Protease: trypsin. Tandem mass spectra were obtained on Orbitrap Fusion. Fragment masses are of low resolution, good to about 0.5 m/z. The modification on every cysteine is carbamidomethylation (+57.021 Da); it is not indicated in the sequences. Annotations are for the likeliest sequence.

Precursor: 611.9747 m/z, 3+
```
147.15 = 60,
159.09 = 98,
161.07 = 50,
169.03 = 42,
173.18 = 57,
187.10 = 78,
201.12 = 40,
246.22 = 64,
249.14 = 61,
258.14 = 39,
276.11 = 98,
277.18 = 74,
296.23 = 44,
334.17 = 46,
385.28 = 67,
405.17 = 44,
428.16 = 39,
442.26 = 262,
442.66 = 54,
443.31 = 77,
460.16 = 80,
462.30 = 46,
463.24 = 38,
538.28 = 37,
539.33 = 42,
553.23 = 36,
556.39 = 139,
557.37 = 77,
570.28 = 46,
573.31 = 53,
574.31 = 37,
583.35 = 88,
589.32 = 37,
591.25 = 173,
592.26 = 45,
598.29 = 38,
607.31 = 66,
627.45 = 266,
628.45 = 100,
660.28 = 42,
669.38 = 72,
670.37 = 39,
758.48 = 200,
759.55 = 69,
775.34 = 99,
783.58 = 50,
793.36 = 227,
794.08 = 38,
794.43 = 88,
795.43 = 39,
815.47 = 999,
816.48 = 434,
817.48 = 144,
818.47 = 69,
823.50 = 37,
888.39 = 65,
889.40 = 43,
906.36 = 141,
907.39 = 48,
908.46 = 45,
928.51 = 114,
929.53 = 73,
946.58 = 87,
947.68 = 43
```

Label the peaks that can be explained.
y1 +K: 147.15
y2 +V: 246.22
y3^2 +V: 173.18
y4 +P: 442.26
y5 +N: 556.39
y6 +A: 627.45
y7 +M: 758.48
y8 +G: 815.47
y9 +I: 928.51
b2 +DA: 187.10
b3 +F: 334.17
b4 +Q: 462.30
b5 +E: 591.25
b7 +SD: 793.36
b8 +I: 906.36
b5-H2O: 573.31
b6-H2O: 660.28
b7-H2O: 775.34
b8-H2O: 888.39
a2: 159.09
b5 isotope: 592.26
y6 isotope: 628.45
y7 isotope: 759.55
y8 isotope: 816.48
b8 isotope: 907.39
y9 isotope: 929.53

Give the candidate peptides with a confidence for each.
1. DAFQESDIIGMANPVVK (prob. 0.99)